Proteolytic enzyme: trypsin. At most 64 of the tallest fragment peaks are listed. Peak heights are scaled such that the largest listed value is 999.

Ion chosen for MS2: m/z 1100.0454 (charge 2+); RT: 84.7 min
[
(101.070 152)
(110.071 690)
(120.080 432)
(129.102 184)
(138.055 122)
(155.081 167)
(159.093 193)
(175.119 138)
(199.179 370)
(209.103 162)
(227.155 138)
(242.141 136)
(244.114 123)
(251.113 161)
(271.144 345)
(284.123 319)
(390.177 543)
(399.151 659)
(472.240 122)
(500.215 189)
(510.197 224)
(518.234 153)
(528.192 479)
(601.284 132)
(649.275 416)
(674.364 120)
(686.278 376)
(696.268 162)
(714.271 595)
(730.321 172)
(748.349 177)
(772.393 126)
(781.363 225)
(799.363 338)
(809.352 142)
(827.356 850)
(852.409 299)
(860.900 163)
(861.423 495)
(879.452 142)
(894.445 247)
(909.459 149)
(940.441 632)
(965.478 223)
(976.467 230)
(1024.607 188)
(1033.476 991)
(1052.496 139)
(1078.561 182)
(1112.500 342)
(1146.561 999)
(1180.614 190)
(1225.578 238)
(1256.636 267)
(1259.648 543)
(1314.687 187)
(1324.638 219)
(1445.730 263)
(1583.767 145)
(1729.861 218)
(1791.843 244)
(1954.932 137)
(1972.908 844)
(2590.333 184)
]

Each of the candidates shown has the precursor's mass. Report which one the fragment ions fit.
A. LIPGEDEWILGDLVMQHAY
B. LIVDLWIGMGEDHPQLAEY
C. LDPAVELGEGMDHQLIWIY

Option A, LIPGEDEWILGDLVMQHAY.

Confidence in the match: almost certain, 99%
Peak identities:
- 101.070: immonium Q
- 110.071: immonium H
- 155.081: internal-PG
- 159.093: immonium W
- 199.179: a2+
- 209.103: internal-HA
- 284.123: internal-PGE
- 390.177: y3+
- 399.151: internal-PGED
- 518.234: y4+
- 528.192: internal-PGEDE
- 649.275: y5+
- 714.271: internal-PGEDEW
- 748.349: y6+
- 861.423: y7+
- 940.441: b8+
- 965.478: b17-NH3++
- 976.467: y8+
- 1033.476: y9+
- 1146.561: y10+
- 1259.648: y11+
- 1445.730: y12+
- 1972.908: y17+